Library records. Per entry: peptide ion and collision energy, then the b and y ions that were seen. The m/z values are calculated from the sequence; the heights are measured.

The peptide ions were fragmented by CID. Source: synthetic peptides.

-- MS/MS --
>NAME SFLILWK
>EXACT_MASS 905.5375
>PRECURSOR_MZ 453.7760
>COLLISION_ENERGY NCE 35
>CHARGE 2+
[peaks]
147.113:1 <y1>
235.108:35 <b2>
333.192:8 <y2>
336.726:2 <y5^2+>
348.192:18 <b3>
410.260:2 <y6^2+>
446.276:16 <y3>
461.276:4 <b4>
559.360:24 <y4>
574.360:5 <b5>
672.444:100 <y5>
760.439:3 <b6>
819.513:1 <y6>

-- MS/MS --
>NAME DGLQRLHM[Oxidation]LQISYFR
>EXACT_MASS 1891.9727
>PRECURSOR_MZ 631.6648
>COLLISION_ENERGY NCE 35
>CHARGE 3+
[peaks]
243.129:1 <y3^2+>
286.140:3 <b3>
322.187:3 <y2>
342.195:1 <b6^2+>
343.187:1 <y5^2+>
407.216:12 <y6^2+>
410.725:25 <b7^2+>
414.198:1 <b4>
463.758:1 <y7^2+>
484.243:51 <b8^2+>
485.251:16 <y3>
537.276:9 <y8^2+>
540.785:20 <b9^2+>
570.299:7 <b5>
572.283:100 <y4>
604.814:84 <b10^2+>
605.805:29 <y9^2+>
661.356:19 <b11^2+>
662.348:9 <y10^2+>
683.383:13 <b6>
685.367:56 <y5>
704.872:43 <b12^2+>
740.398:44 <y11^2+>
786.404:1 <b13^2+>
813.425:43 <y6>
820.442:20 <b7>
859.938:6 <b14^2+>
860.969:26 <y13^2+>
889.480:1 <y14^2+>
926.509:27 <y7>
967.478:4 <b8>
1073.545:9 <y8>
1080.562:5 <b9>
1208.620:1 <b10>
1210.604:1 <y9>
1323.688:1 <y10>
1408.737:1 <b12>
1479.789:1 <y11>

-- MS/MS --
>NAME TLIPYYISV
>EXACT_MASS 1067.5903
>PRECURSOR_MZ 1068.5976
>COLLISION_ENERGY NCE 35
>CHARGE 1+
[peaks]
328.223:1 <b3>
425.276:1 <b4>
481.266:1 <y4>
588.339:2 <b5>
644.329:1 <y5>
741.382:100 <y6>
751.403:52 <b6>
854.466:9 <y7>
864.487:50 <b7>
951.519:14 <b8>

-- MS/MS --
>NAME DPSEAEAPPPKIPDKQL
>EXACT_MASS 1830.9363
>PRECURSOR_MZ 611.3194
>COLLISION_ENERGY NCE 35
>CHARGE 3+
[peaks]
213.087:6 <b2>
252.145:1 <y4^2+>
260.160:3 <y2>
300.119:6 <b3>
357.213:1 <y6^2+>
388.255:3 <y3>
421.261:1 <y7^2+>
429.162:9 <b4>
500.199:12 <b5>
503.282:1 <y4>
518.313:8 <y9^2+>
560.269:2 <b11^2+>
566.840:50 <y10^2+>
600.335:19 <y5>
602.358:21 <y11^2+>
616.812:1 <b12^2+>
629.241:10 <b6>
665.338:1 <b13^2+>
666.880:21 <y12^2+>
700.278:25 <b7>
702.398:100 <y13^2+>
713.419:4 <y6>
722.851:1 <b14^2+>
766.920:17 <y14^2+>
786.899:5 <b15^2+>
797.331:4 <b8>
810.436:49 <y15^2+>
841.514:1 <y7>
850.928:6 <b16^2+>
858.962:1 <y16^2+>
894.384:1 <b9>
938.567:4 <y8>
991.437:1 <b10>
1035.620:4 <y9>
1119.532:1 <b11>
1132.672:5 <y10>
1203.710:1 <y11>
1232.616:3 <b12>
1329.668:1 <b13>
1332.752:1 <y12>
1444.695:1 <b14>

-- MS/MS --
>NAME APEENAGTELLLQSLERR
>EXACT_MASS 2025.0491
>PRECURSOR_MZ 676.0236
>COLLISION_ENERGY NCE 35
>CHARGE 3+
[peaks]
230.635:1 <y3^2+>
287.177:1 <y4^2+>
298.140:3 <b3>
330.693:1 <y5^2+>
331.220:1 <y2>
394.722:1 <y6^2+>
427.182:3 <b4>
451.264:1 <y7^2+>
460.263:1 <y3>
507.806:1 <y8^2+>
541.225:4 <b5>
564.348:3 <y9^2+>
612.262:2 <b6>
628.870:5 <y10^2+>
660.379:1 <y5>
669.284:1 <b7>
707.904:51 <y12^2+>
743.423:22 <y13^2+>
788.437:1 <y6>
800.444:39 <y14^2+>
864.966:56 <y15^2+>
899.374:1 <b9>
901.521:1 <y7>
929.487:100 <y16^2+>
978.013:10 <y17^2+>
1012.458:1 <b10>
1014.605:1 <y8>
1125.542:1 <b11>
1127.690:1 <y9>
1238.626:1 <b12>
1366.685:1 <b13>
1695.844:1 <b16>

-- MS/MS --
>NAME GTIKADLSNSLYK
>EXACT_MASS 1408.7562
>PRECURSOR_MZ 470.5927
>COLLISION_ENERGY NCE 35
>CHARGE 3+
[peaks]
147.113:6 <y1>
159.076:12 <b2>
212.134:1 <y3^2+>
255.650:3 <y4^2+>
272.160:1 <b3>
293.663:1 <b6^2+>
310.176:16 <y2>
312.671:22 <y5^2+>
350.205:23 <b7^2+>
356.187:35 <y6^2+>
393.721:55 <b8^2+>
400.255:3 <b4>
412.729:9 <y7^2+>
423.260:15 <y3>
450.743:11 <b9^2+>
471.293:1 <b5>
494.259:20 <b10^2+>
505.761:1 <y9^2+>
510.292:30 <y4>
550.801:12 <b11^2+>
569.809:14 <y10^2+>
586.320:30 <b6>
624.335:58 <y5>
626.351:100 <y11^2+>
632.333:21 <b12^2+>
699.404:43 <b7>
711.367:40 <y6>
786.436:7 <b8>
824.451:1 <y7>
900.479:1 <b9>
987.511:1 <b10>
1100.595:1 <b11>

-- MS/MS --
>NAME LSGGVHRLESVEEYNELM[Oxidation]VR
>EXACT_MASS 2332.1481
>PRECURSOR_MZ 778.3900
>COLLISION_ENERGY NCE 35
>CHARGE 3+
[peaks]
258.145:1 <b3>
274.187:7 <y2>
276.150:1 <b6^2+>
315.166:1 <b4>
332.178:1 <y5^2+>
354.201:1 <b7^2+>
389.200:3 <y6^2+>
410.743:3 <b8^2+>
414.235:4 <b5>
421.223:14 <y3>
470.731:13 <y7^2+>
475.264:19 <b9^2+>
518.780:12 <b10^2+>
534.307:31 <y4>
535.253:8 <y8^2+>
551.294:5 <b6>
568.315:27 <b11^2+>
632.836:36 <b12^2+>
649.308:4 <y10^2+>
663.349:24 <y5>
692.824:4 <y11^2+>
697.357:100 <b13^2+>
707.395:12 <b7>
757.346:54 <y12^2+>
777.392:1 <y6>
813.888:2 <y13^2+>
820.479:5 <b8>
835.910:37 <b15^2+>
891.938:12 <y14^2+>
900.432:44 <b16^2+>
940.456:39 <y7>
949.521:10 <b9>
956.974:26 <b17^2+>
960.468:33 <y15^2+>
1010.002:3 <y16^2+>
1036.553:4 <b10>
1067.023:26 <y18^2+>
1069.498:28 <y8>
1080.026:30 <b19^2+>
1110.539:8 <y19^2+>
1135.622:17 <b11>
1198.541:22 <y9>
1264.664:6 <b12>
1297.609:2 <y10>
1384.641:6 <y11>
1393.707:4 <b13>
1513.684:1 <y12>
1556.770:1 <b14>
1626.768:1 <y13>
1670.813:1 <b15>